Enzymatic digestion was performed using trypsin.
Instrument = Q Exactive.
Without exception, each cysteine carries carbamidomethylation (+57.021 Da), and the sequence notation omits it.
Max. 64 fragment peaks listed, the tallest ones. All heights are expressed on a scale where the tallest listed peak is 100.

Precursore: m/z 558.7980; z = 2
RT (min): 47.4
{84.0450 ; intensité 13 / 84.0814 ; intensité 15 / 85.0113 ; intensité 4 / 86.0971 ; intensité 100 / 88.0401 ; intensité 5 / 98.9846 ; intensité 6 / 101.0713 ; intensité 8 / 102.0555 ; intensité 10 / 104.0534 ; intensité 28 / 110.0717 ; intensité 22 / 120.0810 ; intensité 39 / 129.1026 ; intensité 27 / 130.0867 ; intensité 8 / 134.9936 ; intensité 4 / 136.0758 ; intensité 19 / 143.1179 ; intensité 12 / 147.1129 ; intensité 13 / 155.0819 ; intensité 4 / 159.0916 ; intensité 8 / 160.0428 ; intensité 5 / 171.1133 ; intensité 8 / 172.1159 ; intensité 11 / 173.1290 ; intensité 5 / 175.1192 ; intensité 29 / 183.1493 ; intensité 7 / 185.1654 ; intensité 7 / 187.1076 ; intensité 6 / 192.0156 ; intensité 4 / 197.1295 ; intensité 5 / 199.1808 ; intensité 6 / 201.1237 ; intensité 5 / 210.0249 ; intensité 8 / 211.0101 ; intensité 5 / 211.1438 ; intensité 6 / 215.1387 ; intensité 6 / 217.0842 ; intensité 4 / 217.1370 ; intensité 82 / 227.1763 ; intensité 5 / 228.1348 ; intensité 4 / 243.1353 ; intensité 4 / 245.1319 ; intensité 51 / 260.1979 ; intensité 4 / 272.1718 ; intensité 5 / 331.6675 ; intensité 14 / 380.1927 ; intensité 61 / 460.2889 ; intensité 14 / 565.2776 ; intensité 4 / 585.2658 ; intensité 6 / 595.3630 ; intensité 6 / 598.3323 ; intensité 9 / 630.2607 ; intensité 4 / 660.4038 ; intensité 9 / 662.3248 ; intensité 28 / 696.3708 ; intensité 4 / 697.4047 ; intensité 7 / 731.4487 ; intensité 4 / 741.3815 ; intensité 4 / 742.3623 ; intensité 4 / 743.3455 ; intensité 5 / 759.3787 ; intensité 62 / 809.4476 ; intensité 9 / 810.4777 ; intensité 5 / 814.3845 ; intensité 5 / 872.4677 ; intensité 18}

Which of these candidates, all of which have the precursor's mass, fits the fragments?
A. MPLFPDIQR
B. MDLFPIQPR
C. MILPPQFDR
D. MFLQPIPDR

C, which is MILPPQFDR. The matched b and y ions number 1 for A, 2 for B, 8 for C and 1 for D.

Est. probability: 0.99
Explained peaks: imm Q-NH3 at 84.0450; imm L/I at 86.0971; imm D at 88.0401; imm Q at 101.0713; imm M at 104.0534; imm F at 120.0810; y1 at 175.1192; int. LP-CO at 183.1493; int. IL-CO at 199.1808; int. LP at 211.1438; a2 at 217.1370; int. IL at 227.1763; b2 at 245.1319; y5^2 at 331.6675; y6^2 at 380.1927; y4 at 565.2776; int. PPQFD at 585.2658; y5 at 662.3248; y6 at 759.3787; b7-H2O at 809.4476; y7 at 872.4677